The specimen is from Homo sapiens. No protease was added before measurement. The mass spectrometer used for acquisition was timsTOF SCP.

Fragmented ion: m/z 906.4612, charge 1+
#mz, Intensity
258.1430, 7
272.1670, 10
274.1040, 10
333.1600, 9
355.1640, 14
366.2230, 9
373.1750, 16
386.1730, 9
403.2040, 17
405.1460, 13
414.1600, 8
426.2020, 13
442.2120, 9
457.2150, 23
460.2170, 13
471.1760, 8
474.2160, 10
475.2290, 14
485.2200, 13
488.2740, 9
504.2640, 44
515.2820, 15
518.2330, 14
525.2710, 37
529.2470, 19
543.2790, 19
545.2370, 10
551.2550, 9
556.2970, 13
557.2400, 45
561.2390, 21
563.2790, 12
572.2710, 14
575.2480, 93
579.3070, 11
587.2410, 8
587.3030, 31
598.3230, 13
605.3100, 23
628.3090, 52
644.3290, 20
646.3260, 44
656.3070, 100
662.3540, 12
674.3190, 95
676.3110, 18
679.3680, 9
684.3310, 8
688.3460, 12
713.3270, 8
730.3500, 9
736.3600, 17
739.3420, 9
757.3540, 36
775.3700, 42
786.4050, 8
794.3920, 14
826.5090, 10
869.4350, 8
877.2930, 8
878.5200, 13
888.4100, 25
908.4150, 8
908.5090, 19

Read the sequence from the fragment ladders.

For the precursor at m/z 906.4612 in charge state 1+, the neutral mass is 905.454 Da.

y ladder, starting at 19.018 for water plus a proton, read from the C-terminus:
y(n) 504.2640: +485.2462 = an unresolved gap
y(n) 605.3100: +101.0460 = T
y(n) 736.3600: +131.0500 = M
How far from the last y ion to MH+? 170.10 = tentatively A + V, or G + L/I, order unknown

Starting from a proton (1.007), the b series reads from the N-terminus:
b(n) 403.2040: +402.1967 = an unresolved gap
b(n) 460.2170: +57.0130 = G
b(n) 575.2480: +115.0310 = D
b(n) 674.3190: +99.0710 = V
b(n) 775.3700: +101.0510 = T
Final b -> MH+ less water: 113.08 = L/I

Putting the steps together: [170.10 Da]MTGDVTL. This is not a full sequence. L = Leu or Ile.

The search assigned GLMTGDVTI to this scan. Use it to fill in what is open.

170.10 = GL (calculated 170.106)
Peptide mass: 905.453 Da (calculated).

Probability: 99%
Annotation:
274.10	internal TGD
373.18	internal TGDV
403.20	b4
405.15	internal MTGD
442.21	b5-18
460.22	b5
504.26	y5
557.24	b6-18
575.25	b6
587.30	y6-18
605.31	y6
646.33	a7
656.31	b7-18
674.32	b7
736.36	y7
757.35	b8-18
775.37	b8